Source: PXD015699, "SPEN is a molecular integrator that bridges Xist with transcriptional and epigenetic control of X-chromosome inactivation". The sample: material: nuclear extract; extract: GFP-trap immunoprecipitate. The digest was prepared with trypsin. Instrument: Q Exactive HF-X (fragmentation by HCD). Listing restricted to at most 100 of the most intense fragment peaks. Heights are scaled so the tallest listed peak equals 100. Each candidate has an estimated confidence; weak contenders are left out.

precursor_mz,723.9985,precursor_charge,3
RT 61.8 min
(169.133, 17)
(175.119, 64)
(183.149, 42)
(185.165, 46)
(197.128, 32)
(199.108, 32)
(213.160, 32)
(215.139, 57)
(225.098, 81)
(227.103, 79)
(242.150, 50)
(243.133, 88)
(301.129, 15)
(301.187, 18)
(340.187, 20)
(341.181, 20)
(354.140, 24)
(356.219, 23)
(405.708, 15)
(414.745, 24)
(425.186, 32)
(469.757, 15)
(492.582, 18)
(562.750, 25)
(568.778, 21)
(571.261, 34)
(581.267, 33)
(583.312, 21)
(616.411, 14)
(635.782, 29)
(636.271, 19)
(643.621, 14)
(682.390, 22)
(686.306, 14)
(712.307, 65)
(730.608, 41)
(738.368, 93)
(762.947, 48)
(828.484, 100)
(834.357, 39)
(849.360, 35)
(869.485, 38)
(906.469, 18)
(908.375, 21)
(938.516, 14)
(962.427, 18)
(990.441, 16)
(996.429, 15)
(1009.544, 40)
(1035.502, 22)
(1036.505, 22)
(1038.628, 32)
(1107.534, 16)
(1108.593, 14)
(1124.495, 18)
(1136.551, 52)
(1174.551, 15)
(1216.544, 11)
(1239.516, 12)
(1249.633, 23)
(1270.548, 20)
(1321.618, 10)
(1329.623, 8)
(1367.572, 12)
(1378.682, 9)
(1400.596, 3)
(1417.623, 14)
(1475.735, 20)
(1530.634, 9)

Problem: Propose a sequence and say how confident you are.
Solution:
- IELFHYQDGAFHMQYDR [0.99]

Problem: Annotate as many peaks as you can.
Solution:
y1: 175.119
y4: 581.267
y5: 712.307
y6: 849.360
y6++: 425.186
y7: 996.429
y9: 1124.495
y9++: 562.750
y10: 1239.516
y11: 1367.572
y12: 1530.634
y13++: 834.357
y16+++: 686.306
b2: 243.133
b3: 356.219
b10: 1174.551
b11: 1321.618
a2: 215.139